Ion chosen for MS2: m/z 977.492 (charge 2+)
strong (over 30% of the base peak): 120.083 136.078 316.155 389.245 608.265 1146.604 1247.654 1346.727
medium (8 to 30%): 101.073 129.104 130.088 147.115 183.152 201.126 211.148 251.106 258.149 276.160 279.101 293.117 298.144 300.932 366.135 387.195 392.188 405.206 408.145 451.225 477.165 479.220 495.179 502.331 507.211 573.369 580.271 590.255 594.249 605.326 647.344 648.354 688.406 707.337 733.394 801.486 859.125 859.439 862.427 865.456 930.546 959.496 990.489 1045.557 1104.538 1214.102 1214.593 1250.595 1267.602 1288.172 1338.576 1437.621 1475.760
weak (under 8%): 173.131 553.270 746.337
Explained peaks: 129.104 y1-H2O; 130.088 y1-NH3; 136.078 imm Y; 147.115 y1; 173.131 a2; 201.126 b2; 251.106 int. DY-CO; 258.149 y2-H2O; 276.160 y2; 279.101 int. DY; 293.117 int. YE; 298.144 b3-H2O; 316.155 b3; 366.135 int. SDY; 389.245 y3; 392.188 int. YEV; 408.145 int. DYE; 451.225 a4; 479.220 b4; 495.179 int. SDYE; 502.331 y4; 573.369 y5; 580.271 a5; 590.255 b5-H2O; 608.265 b5; 707.337 b6; 801.486 y7; 1045.557 y9; 1146.604 y10; 1247.654 y11; 1346.727 y12; 1475.760 y13
Possible identities:
1. LSDYEVTTDELDAIIEK | secure
PTMs: none | Molecular formula: C85H136N18O34 | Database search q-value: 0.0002 | Protein: ABC transporter ATP-binding protein (yhcH, A0A1D2JW17) | Location: 106-122 | Protein's organism: Brochothrix thermosphacta | Order not shown by the fragments: L1-S2, D9-E10, L11-D12

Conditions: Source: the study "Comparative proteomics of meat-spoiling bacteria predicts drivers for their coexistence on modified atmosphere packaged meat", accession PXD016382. The proteins were cleaved with trypsin. Spectra were recorded on Q Exactive HF-X using HCD fragmentation.